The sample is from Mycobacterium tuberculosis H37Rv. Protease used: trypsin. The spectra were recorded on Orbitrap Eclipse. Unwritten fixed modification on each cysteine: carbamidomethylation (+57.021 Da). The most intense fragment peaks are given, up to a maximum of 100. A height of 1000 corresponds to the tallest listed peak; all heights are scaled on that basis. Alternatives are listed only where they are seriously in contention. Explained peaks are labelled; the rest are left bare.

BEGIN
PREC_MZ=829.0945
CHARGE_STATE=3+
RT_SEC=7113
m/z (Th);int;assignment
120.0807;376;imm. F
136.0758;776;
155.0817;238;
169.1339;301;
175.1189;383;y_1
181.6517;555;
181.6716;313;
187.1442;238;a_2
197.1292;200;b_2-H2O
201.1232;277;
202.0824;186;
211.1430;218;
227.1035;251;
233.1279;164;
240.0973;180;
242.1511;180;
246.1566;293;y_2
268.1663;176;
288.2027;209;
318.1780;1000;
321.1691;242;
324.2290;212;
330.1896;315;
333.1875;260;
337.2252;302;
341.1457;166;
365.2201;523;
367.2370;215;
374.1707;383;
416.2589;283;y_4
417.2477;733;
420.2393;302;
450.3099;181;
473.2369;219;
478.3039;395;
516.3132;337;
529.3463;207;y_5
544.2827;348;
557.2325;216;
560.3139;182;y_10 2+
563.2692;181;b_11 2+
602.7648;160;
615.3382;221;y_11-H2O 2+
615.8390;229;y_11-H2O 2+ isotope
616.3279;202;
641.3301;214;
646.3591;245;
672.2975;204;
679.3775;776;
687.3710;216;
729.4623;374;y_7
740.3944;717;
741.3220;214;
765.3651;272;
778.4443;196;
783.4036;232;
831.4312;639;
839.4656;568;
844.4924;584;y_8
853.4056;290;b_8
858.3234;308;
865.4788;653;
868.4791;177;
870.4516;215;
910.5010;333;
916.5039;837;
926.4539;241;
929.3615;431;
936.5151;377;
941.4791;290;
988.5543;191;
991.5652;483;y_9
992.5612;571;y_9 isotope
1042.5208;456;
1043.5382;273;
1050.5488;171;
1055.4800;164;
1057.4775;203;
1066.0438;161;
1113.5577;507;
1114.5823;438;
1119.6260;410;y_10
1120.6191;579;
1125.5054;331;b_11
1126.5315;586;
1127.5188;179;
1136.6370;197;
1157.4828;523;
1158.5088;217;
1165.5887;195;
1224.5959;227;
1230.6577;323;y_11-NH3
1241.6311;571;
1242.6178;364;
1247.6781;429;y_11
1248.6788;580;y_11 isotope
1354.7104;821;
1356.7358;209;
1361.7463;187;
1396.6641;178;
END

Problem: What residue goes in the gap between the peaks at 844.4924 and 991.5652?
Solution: The match is phenylalanine (F): gap 147.0728, residue mass 147.0684.

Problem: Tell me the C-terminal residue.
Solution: Arginine (R).

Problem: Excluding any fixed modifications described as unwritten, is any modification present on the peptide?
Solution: The answer is no.

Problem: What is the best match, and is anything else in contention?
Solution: {"LTHSDADLSNAIQQFDSLLAVAR": "99%"}

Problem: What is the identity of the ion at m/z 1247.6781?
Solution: The ion y_11 accounts for m/z 1247.6781: the last 11 residues (QQFDSLLAVAR), charge 1+.

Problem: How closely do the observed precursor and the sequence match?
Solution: The calculated m/z is 829.0942, so the error is +0.3 ppm.